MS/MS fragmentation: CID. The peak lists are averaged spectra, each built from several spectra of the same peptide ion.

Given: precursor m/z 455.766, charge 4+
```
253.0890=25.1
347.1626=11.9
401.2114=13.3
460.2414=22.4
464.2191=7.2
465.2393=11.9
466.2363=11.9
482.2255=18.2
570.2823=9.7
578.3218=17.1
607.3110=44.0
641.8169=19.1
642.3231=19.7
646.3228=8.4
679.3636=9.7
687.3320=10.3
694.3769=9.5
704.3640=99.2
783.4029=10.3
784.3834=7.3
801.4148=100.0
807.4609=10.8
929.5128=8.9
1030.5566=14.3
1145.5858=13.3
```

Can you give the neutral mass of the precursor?
1819.035 Da, from (m/z − 1.00728) × 4.

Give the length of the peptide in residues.
The peptide has 16 residues.

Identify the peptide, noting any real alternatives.
VILLVHDTKPPFLDGR, 0.99

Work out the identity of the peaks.
- int. HD, 253.0890
- y3, 347.1626
- y7^2, 401.2114
- y4, 460.2414
- int. LVHD, 465.2393
- int. HDTK, 482.2255
- int. PPFLD, 570.2823
- y5, 607.3110
- y11^2, 641.8169
- y11^2+i, 642.3231
- y6-17, 687.3320
- y6, 704.3640
- y7-18, 783.4029
- y7-17, 784.3834
- y7, 801.4148
- y8, 929.5128
- y9, 1030.5566
- y10, 1145.5858

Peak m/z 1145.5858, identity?
m/z: 1145.5858 | Ion: y10 | Description: the last 10 residues (DTKPPFLDGR), charge 1+

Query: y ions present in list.
y3, y4, y5, y6, y7, y8, y9, y10 and y11.